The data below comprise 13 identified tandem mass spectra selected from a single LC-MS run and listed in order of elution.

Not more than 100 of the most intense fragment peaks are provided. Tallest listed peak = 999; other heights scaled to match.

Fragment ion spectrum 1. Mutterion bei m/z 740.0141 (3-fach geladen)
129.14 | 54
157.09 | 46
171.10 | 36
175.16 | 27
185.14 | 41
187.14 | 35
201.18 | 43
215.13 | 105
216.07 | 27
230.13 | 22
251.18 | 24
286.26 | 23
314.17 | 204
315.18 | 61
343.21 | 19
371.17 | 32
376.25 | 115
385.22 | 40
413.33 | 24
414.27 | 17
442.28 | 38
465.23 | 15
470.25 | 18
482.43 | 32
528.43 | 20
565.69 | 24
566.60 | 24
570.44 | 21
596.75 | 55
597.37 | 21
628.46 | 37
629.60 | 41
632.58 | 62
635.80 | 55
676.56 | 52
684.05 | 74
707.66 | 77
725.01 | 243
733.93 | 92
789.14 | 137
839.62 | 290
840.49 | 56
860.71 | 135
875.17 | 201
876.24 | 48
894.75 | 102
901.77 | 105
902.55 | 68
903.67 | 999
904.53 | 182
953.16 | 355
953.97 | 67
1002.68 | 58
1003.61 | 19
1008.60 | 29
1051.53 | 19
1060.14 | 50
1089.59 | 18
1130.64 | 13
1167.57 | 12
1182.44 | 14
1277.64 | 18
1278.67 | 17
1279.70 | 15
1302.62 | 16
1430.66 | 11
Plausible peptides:
1. VDVVGATQGQAGSCSRGPGDGGSR (99%)
Modifications: none
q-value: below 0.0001
Protein: Eukaryotic translation initiation factor 4B (Eif4b, Q8BGD9)
Order taken from the database: G9-Q10, A11-D20, G21-S23
Ions assigned:
157.09,y1-H2O
175.16,y1
187.14,a2
215.13,b2
286.26,a3
314.17,b3
376.25,y4
385.22,a4
413.33,b4
442.28,a5
470.25,b5
632.58,y14++
635.80,y21+++
725.01,y16++
733.93,parent-H2O+++
789.14,y17++
839.62,y18++
875.17,y19++
894.75,y20-H2O++ or y20-NH3++
903.67,y20++
953.16,y21++
1002.68,y22++
1008.60,b11-H2O
1060.14,y23++

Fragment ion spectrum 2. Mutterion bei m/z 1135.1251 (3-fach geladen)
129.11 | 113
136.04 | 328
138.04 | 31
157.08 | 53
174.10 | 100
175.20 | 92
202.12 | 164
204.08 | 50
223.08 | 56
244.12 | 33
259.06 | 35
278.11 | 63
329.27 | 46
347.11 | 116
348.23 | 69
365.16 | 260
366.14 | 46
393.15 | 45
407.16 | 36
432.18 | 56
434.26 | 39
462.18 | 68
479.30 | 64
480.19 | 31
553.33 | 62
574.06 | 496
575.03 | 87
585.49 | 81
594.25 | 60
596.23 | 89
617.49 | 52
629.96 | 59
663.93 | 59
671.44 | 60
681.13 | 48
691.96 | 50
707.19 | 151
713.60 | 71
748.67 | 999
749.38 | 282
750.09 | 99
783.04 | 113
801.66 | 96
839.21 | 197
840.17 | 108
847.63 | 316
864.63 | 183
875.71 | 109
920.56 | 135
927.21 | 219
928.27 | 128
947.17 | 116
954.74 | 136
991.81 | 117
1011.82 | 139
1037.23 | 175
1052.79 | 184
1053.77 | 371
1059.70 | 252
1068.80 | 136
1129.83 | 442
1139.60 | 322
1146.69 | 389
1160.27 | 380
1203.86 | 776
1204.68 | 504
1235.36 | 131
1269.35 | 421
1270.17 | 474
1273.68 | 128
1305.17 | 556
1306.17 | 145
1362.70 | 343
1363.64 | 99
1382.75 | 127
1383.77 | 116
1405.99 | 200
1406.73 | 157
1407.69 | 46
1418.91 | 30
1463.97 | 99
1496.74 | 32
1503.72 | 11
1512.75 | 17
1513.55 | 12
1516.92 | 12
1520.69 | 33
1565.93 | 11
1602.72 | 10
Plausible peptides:
1. NSYNDSDAMSSSYESYDEEEEEEKGRQPK (99%)
Modifications: none
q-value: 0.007
Protein: Actin filament-associated protein 1-like 1 (Afap1l1, Q8BZI0)
Order taken from the database: N1-S2, D7-A8, S11-Y13, S15-Y16, D17-E23, G25-Q27, P28-K29
Ions assigned:
129.11,y1-H2O
136.04,Y immonium
174.10,a2
202.12,b2
244.12,y2
347.11,b3-H2O
365.16,b3
366.14,b3 13C
462.18,b4-NH3
479.30,b4
585.49,y5
594.25,b5
681.13,b6
713.60,y6
927.21,y15++
991.81,y16++
1160.27,y19++
1203.86,y20++
1269.35,y21++
1405.99,y24++
1602.72,y13

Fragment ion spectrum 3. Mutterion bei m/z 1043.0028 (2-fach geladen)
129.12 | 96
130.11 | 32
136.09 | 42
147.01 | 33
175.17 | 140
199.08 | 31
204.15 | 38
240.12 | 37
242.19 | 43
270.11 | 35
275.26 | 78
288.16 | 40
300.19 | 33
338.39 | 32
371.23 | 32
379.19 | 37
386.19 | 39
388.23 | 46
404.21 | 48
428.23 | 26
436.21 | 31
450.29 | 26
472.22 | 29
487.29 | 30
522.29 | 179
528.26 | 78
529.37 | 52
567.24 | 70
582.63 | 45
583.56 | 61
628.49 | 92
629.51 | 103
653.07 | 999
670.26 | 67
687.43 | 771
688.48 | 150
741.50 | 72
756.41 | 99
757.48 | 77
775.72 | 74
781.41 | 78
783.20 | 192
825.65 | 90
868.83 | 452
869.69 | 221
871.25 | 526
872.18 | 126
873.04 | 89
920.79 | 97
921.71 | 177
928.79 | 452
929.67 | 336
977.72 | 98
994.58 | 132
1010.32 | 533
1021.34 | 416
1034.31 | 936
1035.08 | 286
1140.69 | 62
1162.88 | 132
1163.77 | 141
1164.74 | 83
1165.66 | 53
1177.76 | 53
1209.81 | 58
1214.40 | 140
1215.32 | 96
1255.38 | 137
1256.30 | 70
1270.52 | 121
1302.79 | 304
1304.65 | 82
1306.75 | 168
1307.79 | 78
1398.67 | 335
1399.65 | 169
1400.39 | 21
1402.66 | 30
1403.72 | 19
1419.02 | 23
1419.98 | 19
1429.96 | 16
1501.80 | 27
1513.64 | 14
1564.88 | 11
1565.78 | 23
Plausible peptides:
1. STTNYVDFYSTKRPSYR (99%)
Modifications: none
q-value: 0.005
Protein: Plakophilin-4 (Pkp4, Q68FH0)
Order taken from the database: S1-N4, V6-D7, F8-Y9, S10-R13, P14-S15
Ions assigned:
136.09,Y immonium
175.17,y1
338.39,y2
386.19,b4-H2O
404.21,b4
522.29,y4
567.24,b5
653.07,y10++
781.41,b7
994.58,y8
1034.31,parent-H2O++
1140.69,y9-NH3
1304.65,y10
1402.66,y11-NH3
1403.72,y11-NH3 13C
1501.80,y12-NH3

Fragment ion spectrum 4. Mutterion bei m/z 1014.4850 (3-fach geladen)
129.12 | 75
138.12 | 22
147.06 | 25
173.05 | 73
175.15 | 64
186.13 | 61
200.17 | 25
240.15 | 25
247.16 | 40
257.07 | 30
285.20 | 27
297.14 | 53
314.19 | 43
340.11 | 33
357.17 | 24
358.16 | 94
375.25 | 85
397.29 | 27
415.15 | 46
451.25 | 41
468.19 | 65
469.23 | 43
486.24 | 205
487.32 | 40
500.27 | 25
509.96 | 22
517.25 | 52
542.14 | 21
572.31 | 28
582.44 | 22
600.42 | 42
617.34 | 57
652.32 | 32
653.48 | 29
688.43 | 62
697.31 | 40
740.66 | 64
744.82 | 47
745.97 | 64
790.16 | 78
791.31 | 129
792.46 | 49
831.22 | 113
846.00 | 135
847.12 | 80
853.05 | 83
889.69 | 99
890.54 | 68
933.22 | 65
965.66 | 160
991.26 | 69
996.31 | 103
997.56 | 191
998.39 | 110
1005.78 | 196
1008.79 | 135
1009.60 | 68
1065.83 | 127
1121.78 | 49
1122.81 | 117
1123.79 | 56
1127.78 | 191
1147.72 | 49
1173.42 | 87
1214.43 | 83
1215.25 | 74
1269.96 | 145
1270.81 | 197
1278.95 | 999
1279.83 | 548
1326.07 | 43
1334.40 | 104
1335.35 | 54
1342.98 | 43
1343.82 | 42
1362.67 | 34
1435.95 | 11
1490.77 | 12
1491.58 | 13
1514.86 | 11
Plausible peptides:
1. ATGQQPNTNGGQNLGLQNTEQVCAGQKER (99%)
Modifications: none
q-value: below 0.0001
Protein: Ankrd35 protein (Ankrd35, A6H648)
Order taken from the database: A1-T2, G3-Q4, P6-N7, G10-L14, G15-L16, N18-T19, Q21-V22, G25-E28
Ions assigned:
173.05,b2
175.15,y1
340.11,b4-H2O
358.16,b4
468.19,b5-H2O
486.24,b5
487.32,b5 13C
509.96,y9++
617.34,y5
688.43,y6
697.31,b7
745.97,y13++
791.31,y7
792.46,y7 13C
831.22,y15++
853.05,y24+++
1065.83,y20++
1122.81,y21++
1147.72,y10
1173.42,y22++
1269.96,y24-H2O++ or y24-NH3++
1278.95,y24++
1362.67,y12
1490.77,y13
1491.58,y13 13C

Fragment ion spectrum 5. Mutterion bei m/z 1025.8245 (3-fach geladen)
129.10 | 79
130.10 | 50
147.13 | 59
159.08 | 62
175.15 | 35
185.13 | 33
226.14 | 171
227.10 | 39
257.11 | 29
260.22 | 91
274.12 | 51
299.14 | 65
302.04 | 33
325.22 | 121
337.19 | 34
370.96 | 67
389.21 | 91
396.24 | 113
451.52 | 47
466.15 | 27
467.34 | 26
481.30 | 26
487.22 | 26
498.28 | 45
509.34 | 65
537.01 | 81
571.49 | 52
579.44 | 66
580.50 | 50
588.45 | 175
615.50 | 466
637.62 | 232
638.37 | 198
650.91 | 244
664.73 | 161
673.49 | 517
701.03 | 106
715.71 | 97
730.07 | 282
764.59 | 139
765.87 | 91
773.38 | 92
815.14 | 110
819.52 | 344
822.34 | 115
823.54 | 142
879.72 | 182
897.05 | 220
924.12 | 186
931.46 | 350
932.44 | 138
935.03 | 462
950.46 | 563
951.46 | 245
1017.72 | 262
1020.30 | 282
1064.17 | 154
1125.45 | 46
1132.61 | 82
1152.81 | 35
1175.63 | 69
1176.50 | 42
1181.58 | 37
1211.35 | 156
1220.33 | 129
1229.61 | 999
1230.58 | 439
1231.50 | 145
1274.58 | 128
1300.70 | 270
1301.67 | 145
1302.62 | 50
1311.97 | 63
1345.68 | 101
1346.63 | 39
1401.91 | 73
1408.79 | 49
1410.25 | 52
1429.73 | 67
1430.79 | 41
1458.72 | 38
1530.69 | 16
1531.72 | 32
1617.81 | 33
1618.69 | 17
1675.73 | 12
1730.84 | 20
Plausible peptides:
1. WSPEHNAQPQVALSTEAPSNPDDSKELK (99%)
Modifications: none
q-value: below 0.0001
Protein: Protein Shroom4 (Shroom4, Q1W617)
Order taken from the database: W1-S2, P3-H5, N6-A7, P9-Q10, S19-N20, P21-K25
Ions assigned:
129.10,y1-H2O
147.13,y1
260.22,y2
274.12,b2
389.21,y3
588.45,b10++
615.50,y11++
650.91,y12++
673.49,b12++
730.07,b13++
764.59,b14-H2O++
765.87,y14++
773.38,b14++
815.14,b15-H2O++
822.34,b7
879.72,b16-H2O++
924.12,b17++
931.46,y8
935.03,y26+++
950.46,b8
951.46,b8 13C
1132.61,y10
1175.63,b10
1176.50,b10 13C
1211.35,y23-H2O++
1220.33,y23++
1229.61,y11
1230.58,y11 13C
1274.58,b11
1300.70,y12
1301.67,y12 13C
1345.68,b12
1346.63,b12 13C
1401.91,y26++
1408.79,b26++
1429.73,y13
1458.72,b13
1530.69,y14
1617.81,y15
1618.69,y15 13C
1730.84,y16

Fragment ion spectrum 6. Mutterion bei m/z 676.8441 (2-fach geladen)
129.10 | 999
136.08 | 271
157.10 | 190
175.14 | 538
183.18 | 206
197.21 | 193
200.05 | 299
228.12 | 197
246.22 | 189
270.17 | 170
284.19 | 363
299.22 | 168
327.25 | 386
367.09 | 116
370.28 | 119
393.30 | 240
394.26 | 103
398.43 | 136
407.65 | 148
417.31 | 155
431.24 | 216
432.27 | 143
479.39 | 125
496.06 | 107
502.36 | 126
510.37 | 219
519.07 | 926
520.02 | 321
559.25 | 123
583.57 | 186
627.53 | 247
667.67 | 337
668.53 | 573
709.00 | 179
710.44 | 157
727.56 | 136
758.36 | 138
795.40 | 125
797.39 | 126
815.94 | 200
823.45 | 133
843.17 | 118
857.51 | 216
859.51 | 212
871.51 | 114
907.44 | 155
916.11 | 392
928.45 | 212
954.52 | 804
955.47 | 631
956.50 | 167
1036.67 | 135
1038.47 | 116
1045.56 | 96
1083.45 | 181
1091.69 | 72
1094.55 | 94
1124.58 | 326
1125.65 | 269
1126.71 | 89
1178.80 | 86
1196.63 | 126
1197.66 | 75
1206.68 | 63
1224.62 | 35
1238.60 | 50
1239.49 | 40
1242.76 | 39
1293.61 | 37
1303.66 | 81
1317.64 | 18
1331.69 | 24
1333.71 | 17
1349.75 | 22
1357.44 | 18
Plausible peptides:
1. RLPEVYCMVSR (99%)
Modifications: none
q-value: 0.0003
Protein: DENN domain-containing protein 2C (Dennd2c, Q6P9P8)
Order taken from the database: V5-V9
Ions assigned:
129.10,a1
136.08,Y immonium
157.10,y1-H2O
175.14,y1
270.17,b2
367.09,b3
479.39,b4-NH3
496.06,b4
667.67,parent-H2O++
758.36,y6 or b6
857.51,y7
1083.45,y9
1091.69,b9
1196.63,y10
1197.66,y10 13C

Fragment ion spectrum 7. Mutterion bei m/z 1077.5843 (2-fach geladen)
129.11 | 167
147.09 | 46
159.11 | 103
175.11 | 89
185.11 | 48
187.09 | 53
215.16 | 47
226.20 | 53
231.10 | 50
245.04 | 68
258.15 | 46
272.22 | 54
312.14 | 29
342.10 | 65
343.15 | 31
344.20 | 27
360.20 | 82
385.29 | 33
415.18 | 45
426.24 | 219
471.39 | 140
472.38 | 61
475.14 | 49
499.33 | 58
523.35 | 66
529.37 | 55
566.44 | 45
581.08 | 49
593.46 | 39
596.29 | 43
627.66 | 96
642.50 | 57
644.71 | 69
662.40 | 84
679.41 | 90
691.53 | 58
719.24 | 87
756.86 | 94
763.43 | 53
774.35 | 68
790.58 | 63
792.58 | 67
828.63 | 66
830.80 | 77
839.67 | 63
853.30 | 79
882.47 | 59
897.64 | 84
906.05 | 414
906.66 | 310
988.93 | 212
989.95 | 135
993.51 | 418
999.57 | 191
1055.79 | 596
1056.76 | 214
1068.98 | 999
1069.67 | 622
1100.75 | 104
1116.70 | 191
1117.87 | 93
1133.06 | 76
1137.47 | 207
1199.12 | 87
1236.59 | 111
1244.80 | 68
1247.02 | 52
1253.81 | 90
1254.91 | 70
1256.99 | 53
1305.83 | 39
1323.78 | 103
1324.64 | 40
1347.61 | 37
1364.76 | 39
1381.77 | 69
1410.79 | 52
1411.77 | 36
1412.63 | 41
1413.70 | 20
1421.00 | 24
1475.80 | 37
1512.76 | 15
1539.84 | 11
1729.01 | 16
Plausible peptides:
1. TLEGQLMQHPGLGIPRPGPR (99%)
Modifications: none
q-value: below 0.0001
Protein: Unconventional myosin-XVIIIa (Myo18a, Q9JMH9)
Order taken from the database: T1-L2, G4-Q5, P10-G13, P15-R16, P17-G18
Ions assigned:
175.11,y1
187.09,a2
215.16,b2
272.22,y2
312.14,y3-NH3
344.20,b3
426.24,y4
529.37,b5
627.66,y12++
642.50,b6
662.40,y6-NH3
679.41,y6
691.53,y13++
756.86,y14++
792.58,y7
906.05,y17++
1068.98,parent-H2O++
1116.70,y11
1117.87,y11 13C
1253.81,y12
1254.91,y12 13C
1364.76,y13-NH3
1381.77,y13
1475.80,b14
1512.76,y14
1729.01,b16

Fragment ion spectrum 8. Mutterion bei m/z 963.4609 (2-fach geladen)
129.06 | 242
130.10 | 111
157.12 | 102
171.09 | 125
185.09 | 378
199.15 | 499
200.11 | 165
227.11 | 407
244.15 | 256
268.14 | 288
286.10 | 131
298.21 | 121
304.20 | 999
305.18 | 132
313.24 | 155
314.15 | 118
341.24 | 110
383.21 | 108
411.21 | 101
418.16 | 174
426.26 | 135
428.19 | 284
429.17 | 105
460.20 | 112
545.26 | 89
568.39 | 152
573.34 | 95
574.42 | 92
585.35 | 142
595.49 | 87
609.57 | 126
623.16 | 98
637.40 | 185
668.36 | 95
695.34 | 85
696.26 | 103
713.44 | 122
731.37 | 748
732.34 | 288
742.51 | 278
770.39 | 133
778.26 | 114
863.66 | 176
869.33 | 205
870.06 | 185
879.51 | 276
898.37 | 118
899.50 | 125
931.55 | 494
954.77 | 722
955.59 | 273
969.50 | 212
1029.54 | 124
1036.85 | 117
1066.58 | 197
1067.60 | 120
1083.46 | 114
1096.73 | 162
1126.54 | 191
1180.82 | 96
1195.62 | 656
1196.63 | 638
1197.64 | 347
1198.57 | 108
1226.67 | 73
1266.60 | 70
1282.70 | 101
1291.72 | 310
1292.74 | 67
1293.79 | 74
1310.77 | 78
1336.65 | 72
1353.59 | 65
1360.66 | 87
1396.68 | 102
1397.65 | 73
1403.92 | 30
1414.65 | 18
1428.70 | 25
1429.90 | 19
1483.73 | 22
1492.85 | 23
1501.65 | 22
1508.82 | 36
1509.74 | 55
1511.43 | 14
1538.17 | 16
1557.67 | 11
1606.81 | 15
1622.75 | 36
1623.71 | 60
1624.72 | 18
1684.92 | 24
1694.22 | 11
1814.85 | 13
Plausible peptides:
1. IIAQFSKDYEPTDNPST (99%)
Modifications: none
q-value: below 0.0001
Protein: NHS-like protein 2 (Nhsl2, B1AXH1)
Order taken from the database: K7-Y9, P11-D13, P15-T17
Ions assigned:
199.15,a2
227.11,b2
286.10,y3-H2O
298.21,b3
304.20,y3
418.16,y4
426.26,b4
573.34,b5
668.36,y12-H2O++
731.37,y7
732.34,y7 13C
770.39,b7-H2O
954.77,parent-H2O++
1066.58,b9
1067.60,b9 13C
1195.62,b10
1266.60,y11
1336.65,y12-NH3
1353.59,y12
1483.73,y13-NH3
1508.82,b13
1622.75,b14

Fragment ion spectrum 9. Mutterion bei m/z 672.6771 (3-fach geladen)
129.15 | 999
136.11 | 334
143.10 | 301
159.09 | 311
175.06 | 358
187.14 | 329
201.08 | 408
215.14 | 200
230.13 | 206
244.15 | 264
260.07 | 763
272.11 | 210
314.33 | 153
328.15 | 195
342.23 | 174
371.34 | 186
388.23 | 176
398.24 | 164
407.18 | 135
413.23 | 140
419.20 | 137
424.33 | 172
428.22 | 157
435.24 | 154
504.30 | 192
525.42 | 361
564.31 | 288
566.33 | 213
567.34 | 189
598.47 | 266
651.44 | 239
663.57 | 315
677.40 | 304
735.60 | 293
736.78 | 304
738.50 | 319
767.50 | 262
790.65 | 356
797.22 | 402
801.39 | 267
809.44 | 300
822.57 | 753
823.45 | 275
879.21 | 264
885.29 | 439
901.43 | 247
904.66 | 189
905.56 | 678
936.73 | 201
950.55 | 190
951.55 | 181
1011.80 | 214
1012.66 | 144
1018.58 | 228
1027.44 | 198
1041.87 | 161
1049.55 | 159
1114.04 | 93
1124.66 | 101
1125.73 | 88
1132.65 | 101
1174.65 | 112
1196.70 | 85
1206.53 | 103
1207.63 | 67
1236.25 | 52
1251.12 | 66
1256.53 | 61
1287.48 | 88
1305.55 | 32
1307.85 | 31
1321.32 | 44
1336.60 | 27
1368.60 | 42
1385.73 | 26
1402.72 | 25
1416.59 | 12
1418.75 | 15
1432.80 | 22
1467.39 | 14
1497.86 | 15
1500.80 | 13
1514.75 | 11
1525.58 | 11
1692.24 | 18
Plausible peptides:
1. SGDLGDM[Oxidation]EPLKGAPLMQKI (90%)
Modifications: oxidation on M7
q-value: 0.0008
Protein: Catenin delta-1 (Ctnnd1, P30999)
Order taken from the database: S1-G2, D3-L4, G5-D6, M7-E8, P9-A13, P14-L15, Q17-I19
Ions assigned:
187.14,b4++
260.07,y2 or b3
388.23,y3
598.47,y11++
736.78,y13++
822.57,y15++
879.21,y16++ or b17++
936.73,y17++
1287.48,b13
1307.85,y12-NH3
1497.86,b15

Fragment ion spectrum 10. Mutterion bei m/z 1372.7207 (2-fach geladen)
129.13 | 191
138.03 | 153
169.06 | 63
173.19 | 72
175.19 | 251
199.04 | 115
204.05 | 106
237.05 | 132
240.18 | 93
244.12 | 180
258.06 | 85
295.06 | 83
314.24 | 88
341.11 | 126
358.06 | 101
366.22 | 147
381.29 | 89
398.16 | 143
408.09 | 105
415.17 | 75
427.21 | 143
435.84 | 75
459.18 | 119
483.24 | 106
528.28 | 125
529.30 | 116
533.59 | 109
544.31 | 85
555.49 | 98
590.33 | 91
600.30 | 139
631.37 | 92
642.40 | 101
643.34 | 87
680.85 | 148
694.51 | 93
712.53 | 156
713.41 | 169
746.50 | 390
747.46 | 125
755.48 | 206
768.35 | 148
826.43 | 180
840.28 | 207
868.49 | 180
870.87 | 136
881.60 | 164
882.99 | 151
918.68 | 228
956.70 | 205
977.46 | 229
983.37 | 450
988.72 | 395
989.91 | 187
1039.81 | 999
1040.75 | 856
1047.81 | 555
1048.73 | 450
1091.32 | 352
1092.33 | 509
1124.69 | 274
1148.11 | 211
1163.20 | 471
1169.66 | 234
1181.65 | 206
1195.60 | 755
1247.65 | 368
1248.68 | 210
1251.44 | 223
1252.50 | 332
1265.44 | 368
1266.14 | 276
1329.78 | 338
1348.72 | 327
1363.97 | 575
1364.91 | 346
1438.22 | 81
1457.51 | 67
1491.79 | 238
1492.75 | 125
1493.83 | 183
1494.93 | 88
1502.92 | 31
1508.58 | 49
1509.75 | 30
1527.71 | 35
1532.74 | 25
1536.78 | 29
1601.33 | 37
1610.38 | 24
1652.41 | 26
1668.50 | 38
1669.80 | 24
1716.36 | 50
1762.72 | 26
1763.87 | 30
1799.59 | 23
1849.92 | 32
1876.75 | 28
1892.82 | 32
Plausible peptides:
1. SKPESLILDEGELKISSPNTFTNPK (98%)
Modifications: none
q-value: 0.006
Protein: Unconventional myosin-IXa (Myo9a, Q8C170)
Order taken from the database: S1-K2, P3-L6, E10-G11, E12-I15, S16-F21, P24-K25
Ions assigned:
129.13,y1-H2O
199.04,b2-NH3
244.12,y2
295.06,b3-H2O
341.11,y3-NH3
358.06,y3
459.18,y4
642.40,b6
755.48,b7
868.49,b8
881.60,y16++
983.37,b9
1092.33,y10
1169.66,b11
1265.44,y23++
1363.97,parent-H2O++
1876.75,y17

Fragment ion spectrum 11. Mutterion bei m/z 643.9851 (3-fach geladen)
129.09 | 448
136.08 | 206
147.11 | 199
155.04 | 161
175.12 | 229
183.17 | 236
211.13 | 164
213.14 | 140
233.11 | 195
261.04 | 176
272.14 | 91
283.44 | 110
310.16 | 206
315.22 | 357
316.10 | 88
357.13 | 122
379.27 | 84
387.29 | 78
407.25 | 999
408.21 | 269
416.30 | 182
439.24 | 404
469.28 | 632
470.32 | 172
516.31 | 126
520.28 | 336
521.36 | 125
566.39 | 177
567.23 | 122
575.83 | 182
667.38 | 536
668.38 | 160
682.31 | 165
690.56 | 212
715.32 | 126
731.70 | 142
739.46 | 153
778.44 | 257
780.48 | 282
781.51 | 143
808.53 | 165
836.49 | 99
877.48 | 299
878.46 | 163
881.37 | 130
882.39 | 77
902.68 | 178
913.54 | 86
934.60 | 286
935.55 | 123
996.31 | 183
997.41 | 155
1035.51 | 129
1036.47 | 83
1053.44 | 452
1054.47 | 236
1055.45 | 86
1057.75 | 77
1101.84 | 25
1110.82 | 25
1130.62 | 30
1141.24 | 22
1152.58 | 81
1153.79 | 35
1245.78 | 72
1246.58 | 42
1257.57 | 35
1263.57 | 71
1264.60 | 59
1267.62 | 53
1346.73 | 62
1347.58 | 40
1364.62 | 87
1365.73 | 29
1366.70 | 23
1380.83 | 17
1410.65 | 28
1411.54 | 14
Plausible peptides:
1. KGEPGPPDCDGPLFLPYK (99%)
Modifications: none
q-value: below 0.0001
Protein: Ribosome-binding protein 1 (Rrbp1, Q99PL5)
Order taken from the database: K1-E3, P4-G5
Ions assigned:
129.09,y1-H2O
136.08,Y immonium
147.11,y1
310.16,y2
315.22,b3
407.25,y3
408.21,y3 13C
439.24,y7++
469.28,b5
470.32,b5 13C
516.31,y9-H2O++
520.28,y4
521.36,y4 13C
566.39,b6
575.83,b12++
667.38,y5
668.38,y5 13C
731.70,y13++
778.44,b8
780.48,y6
781.51,y6 13C
808.53,y15++
877.48,y7
878.46,y7 13C
881.37,b9
882.39,b9 13C
934.60,y8
935.55,y8 13C
996.31,b10
1053.44,b11
1054.47,b11 13C
1152.58,y10
1263.57,b13
1264.60,b13 13C
1267.62,y11
1346.73,y12-H2O
1347.58,y12-H2O 13C
1364.62,y12
1365.73,y12 13C
1410.65,b14
1411.54,b14 13C

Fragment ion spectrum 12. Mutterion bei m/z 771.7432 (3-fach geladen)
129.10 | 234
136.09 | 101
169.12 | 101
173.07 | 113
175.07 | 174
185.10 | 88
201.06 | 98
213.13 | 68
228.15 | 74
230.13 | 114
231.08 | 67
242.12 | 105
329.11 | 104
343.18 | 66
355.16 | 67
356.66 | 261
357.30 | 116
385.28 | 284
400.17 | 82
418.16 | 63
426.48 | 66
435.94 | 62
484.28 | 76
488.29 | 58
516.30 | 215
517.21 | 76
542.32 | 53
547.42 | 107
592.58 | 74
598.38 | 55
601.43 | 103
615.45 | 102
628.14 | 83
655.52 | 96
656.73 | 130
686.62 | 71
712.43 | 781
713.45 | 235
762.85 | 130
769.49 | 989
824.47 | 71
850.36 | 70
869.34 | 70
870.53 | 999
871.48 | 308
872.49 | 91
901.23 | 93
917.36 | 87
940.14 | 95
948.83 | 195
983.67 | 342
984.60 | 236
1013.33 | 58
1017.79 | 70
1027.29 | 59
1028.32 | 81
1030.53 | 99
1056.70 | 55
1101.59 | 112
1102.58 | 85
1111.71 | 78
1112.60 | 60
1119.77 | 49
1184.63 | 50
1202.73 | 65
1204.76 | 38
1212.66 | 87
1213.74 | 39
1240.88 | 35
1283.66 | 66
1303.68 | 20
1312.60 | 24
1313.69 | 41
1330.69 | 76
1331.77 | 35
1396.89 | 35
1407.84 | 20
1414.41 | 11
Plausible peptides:
1. GDSSAEELKLATQLTGPVMPIR (99%)
Modifications: none
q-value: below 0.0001
Protein: Large ribosomal subunit protein eL13 (Rpl13, P47963)
Order taken from the database: G1-D2, S3-A5, E6-L8, P20-I21
Ions assigned:
173.07,b2
175.07,y1
242.12,b3-H2O
329.11,b4-H2O
356.66,y6++
385.28,y3
400.17,b5-H2O
418.16,b5
435.94,y8++
516.30,y4
517.21,y4 13C
542.32,b11-H2O++
615.45,y5
656.73,y18+++ or b13-H2O++
712.43,y6
713.45,y6 13C
762.85,y14++
769.49,y7
870.53,y8
871.48,y8 13C
917.36,b9
948.83,y17++
983.67,y9
984.60,y9 13C
1030.53,b10
1101.59,b11
1102.58,b11 13C
1111.71,y10
1112.60,y10 13C
1119.77,y21-H2O++
1184.63,b12-H2O
1202.73,b12
1212.66,y11
1213.74,y11 13C
1283.66,y12
1312.60,b13-H2O
1313.69,b13-NH3
1330.69,b13
1331.77,b13 13C
1396.89,y13

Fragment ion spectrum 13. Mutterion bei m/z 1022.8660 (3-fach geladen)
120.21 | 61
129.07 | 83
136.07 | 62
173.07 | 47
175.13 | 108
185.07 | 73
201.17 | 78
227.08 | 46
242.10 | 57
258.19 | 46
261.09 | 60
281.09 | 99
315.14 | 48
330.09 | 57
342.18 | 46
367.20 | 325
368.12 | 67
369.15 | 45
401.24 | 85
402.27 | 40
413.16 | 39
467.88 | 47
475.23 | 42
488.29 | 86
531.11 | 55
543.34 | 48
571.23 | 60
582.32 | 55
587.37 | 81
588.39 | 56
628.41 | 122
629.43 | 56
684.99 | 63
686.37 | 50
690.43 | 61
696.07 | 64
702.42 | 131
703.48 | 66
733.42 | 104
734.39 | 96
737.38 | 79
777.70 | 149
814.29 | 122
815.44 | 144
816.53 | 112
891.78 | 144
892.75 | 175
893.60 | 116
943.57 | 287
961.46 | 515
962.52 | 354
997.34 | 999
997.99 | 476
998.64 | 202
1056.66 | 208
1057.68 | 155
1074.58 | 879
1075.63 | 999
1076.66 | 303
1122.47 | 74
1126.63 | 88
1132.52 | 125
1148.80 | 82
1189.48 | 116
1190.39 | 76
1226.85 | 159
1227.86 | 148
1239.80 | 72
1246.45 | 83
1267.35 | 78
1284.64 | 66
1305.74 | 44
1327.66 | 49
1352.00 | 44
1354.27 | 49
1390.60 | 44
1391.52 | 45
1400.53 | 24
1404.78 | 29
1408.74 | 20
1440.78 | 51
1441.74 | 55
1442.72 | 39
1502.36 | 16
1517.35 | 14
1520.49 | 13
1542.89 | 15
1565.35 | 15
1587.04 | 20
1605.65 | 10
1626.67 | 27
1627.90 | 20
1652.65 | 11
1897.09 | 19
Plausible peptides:
1. RVSSSSELDLPPGDPCEAGLLQLDVSLLR (99%)
Modifications: none
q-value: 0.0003
Protein: Unconventional myosin-XVIIIa (Myo18a, Q9JMH9)
Order taken from the database: R1-E7, L8-D9, P11-D14, P15-A18, G19-L20
Ions assigned:
129.07,a1
175.13,y1
201.17,y3++
315.14,a3
367.20,b7++
401.24,y3
413.16,b4-NH3
488.29,y4
587.37,y5
702.42,y6
703.48,y6 13C
733.42,b7
814.29,y15++
815.44,y7
943.57,y8
961.46,b9
962.52,b9 13C
997.34,y19++
1056.66,y9
1057.68,y9 13C
1074.58,b10
1126.63,b22++
1226.85,y11
1227.86,y11 13C
1408.74,y13-H2O
1440.78,b14
1441.74,b14 13C

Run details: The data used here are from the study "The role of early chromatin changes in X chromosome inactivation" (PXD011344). The origin of the sample is Mus musculus. Experimental condition: strain: TX1072 female embryonic stem cell line or derived clone; material: embryonic stem cell nuclear extract; extract: anti-FLAG immunoprecipitation, on-bead digest. The proteins had been digested by trypsin. Run on Orbitrap Fusion, fragmented with HCD. Fragment tolerance: 0.5 m/z.